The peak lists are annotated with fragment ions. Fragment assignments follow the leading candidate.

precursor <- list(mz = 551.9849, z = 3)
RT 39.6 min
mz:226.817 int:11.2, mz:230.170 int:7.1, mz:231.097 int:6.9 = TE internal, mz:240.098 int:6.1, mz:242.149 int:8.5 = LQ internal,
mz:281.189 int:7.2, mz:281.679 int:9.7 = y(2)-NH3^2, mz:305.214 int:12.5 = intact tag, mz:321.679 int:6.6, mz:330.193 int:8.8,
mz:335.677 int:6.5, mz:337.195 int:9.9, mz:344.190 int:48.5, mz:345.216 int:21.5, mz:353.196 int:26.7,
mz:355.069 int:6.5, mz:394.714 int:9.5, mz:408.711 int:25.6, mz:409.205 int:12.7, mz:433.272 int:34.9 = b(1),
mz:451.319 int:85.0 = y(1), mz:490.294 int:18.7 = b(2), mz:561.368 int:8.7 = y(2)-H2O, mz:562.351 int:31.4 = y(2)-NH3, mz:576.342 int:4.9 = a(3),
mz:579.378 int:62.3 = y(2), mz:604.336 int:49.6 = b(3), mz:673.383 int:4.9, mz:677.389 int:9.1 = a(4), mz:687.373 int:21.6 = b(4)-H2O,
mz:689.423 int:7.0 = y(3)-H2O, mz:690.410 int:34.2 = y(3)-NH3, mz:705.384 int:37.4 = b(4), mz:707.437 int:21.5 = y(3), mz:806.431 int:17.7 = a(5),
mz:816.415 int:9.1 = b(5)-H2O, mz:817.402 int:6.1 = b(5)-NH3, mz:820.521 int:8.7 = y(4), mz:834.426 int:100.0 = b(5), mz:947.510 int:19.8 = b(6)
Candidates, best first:
1. [TMTpro]-QGNTELQQK[TMTpro], probability 0.99
Chemical formula: C58[13C]14H122N16[15N]4O23 | Theoretical neutral mass: 1652.9343 Da | Precursor error: -0.9 ppm | Intensity explained: 74% | Backbone bonds with an ion: 8 of 8 | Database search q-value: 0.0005 | Order not fixed by the main ion series: none

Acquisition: Digestion enzyme: trypsin. Tandem mass spectra were obtained on Orbitrap Fusion Lumos.